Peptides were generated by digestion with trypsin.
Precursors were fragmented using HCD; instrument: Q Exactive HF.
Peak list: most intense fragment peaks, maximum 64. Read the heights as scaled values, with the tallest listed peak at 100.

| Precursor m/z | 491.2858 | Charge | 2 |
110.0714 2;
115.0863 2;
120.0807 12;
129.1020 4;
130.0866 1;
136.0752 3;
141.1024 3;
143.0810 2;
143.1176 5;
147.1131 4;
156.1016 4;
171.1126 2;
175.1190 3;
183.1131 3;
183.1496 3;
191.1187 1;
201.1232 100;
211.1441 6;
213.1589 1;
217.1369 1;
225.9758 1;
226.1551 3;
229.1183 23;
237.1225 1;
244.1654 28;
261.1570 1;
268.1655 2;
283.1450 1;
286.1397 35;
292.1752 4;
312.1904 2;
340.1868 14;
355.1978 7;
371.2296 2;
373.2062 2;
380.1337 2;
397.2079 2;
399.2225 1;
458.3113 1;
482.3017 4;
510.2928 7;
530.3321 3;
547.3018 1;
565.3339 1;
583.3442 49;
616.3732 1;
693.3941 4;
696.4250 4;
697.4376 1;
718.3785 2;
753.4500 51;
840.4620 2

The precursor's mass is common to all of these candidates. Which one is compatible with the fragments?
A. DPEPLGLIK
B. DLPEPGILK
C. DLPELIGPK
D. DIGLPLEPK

DIGLPLEPK, labeled D. Matching the b and y ions to the spectrum gives 1 for A, 3 for B, 4 for C and 10 for D.

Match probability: 0.99
Fragment annotation:
ion	m/z
y1	147.1131
y2	244.1654
y3	373.2062
y5	583.3442
y5^2	292.1752
y6	696.4250
y7	753.4500
b2	229.1183
b3	286.1397
b4	399.2225
y1-H2O	129.1020
y1-NH3	130.0866
y2-H2O	226.1551
y3-H2O	355.1978
y5-H2O	565.3339
a2	201.1232
a4	371.2296
internal-IG-CO	143.1176
internal-IG	171.1126
internal-LP-CO	183.1496
internal-LP	211.1441
internal-GLP	268.1655
internal-PLE	340.1868